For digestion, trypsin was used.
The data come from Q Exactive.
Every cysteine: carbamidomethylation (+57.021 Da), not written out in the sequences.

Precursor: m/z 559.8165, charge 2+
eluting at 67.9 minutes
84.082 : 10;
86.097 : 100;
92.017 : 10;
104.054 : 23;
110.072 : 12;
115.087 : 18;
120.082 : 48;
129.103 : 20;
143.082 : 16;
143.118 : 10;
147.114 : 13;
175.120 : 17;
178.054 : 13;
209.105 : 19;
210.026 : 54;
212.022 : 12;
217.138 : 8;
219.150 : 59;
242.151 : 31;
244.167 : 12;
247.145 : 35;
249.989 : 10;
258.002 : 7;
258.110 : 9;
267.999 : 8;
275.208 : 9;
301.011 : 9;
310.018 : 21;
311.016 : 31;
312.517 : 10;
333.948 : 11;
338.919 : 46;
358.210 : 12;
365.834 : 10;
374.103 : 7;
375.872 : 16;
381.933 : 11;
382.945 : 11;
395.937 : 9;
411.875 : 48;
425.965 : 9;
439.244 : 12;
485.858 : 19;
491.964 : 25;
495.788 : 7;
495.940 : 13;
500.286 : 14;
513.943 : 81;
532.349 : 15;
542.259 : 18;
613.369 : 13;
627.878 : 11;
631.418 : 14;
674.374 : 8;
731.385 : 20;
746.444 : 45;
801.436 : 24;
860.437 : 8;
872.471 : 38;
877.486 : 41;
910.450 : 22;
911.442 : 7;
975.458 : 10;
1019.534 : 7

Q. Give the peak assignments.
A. 147.11 [y1 +K], 275.21 [y2 +K], 532.35 [y5 +SGL], 631.42 [y6 +V], 746.44 [y7 +D], 877.49 [y8 +M], 439.24 [y8^2+], 495.79 [y9^2+ +L], 242.15 [b3 +AGL], 129.10 [y1-H2O], 84.08 [imm. K-NH3], 86.10 [imm. L/I], 104.05 [imm. M]

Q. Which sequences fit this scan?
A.
* AGLMDVSGLKK (prob. 0.95)
Probable co-eluting peptide: VFAGMIAANPK (2+, m/z 559.80): 244.17 [y2], 247.15 [b2], 358.21 [y3], 500.29 [y5], 613.37 [y6], 801.44 [y8], 872.47 [y9], 1019.53 [y10]